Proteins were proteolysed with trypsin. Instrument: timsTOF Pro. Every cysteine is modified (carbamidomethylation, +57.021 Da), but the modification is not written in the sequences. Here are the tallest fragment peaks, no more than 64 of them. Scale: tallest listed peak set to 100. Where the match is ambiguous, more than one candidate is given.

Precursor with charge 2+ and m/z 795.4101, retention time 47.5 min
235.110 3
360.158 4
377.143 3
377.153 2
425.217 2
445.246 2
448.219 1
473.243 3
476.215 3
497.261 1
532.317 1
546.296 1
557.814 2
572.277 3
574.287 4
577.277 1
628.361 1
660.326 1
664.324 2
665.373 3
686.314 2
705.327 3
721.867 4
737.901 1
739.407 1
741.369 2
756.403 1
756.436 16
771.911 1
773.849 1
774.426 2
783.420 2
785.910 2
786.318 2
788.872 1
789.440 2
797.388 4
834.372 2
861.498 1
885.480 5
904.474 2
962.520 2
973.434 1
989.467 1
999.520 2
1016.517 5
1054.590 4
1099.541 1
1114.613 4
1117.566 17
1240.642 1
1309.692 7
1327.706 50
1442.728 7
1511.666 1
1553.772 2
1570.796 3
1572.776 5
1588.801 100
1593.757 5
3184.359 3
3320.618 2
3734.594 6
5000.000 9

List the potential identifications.
FDPITMEPIRNEK
Certainty: near certain

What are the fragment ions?
235.11 [a2], 360.16 [b3], 445.25 [a4], 473.24 [b4], 546.30 [y4], 572.28 [PITME internal], 574.29 [b5], 705.33 [b6], 721.87 [y12++], 739.41 [y6-NH3], 756.44 [y6], 834.37 [b7], 885.48 [y7], 1016.52 [y8], 1117.57 [y9], 1309.69 [y11-H2O], 1327.71 [y11], 1442.73 [y12]

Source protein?
Very long-chain fatty acid transport protein (QVE165_LOCUS30931, A0A815DCS8, Adineta steineri), residues 901 to 913; it is shared, with other genes numbering 7.

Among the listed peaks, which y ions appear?
y4, y6, y7, y8, y9, y11 and y12.

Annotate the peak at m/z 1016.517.
The signal at m/z 1016.517 is annotated y8: the last 8 residues (MEPIRNEK), charge 1+.